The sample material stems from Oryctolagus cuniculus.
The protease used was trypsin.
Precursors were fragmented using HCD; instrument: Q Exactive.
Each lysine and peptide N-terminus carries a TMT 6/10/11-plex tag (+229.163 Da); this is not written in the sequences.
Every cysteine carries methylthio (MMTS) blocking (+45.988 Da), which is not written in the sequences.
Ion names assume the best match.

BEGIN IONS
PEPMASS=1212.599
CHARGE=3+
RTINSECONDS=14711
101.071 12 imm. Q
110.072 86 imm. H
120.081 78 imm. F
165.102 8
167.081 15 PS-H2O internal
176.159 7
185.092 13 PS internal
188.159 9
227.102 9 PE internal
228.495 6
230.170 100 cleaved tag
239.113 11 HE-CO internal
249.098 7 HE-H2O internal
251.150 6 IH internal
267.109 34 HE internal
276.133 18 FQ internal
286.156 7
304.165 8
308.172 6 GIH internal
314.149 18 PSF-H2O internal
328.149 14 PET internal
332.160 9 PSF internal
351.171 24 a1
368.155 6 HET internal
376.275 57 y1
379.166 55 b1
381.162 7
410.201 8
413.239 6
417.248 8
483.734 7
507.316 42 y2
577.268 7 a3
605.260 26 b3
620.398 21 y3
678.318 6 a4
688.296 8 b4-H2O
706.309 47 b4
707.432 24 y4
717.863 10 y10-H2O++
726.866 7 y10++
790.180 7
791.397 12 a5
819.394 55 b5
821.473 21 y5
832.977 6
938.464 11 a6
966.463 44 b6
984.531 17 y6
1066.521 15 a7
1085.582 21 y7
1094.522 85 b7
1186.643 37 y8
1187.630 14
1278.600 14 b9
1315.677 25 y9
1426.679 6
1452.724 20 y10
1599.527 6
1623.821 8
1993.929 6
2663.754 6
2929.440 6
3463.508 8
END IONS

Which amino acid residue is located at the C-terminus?
K (lysine).

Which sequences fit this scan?
- CPETLFQPSFIGMESAGIHETTYNSIMK (0.99)

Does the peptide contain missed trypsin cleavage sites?
Count: 0.

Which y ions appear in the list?
y1, y2, y3, y4, y5, y6, y7, y8, y9 and y10.

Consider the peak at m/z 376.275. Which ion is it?
m/z 376.275 = y1; the last residue (K), charge 1+.

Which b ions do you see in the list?
b1, b3, b4, b5, b6, b7 and b9.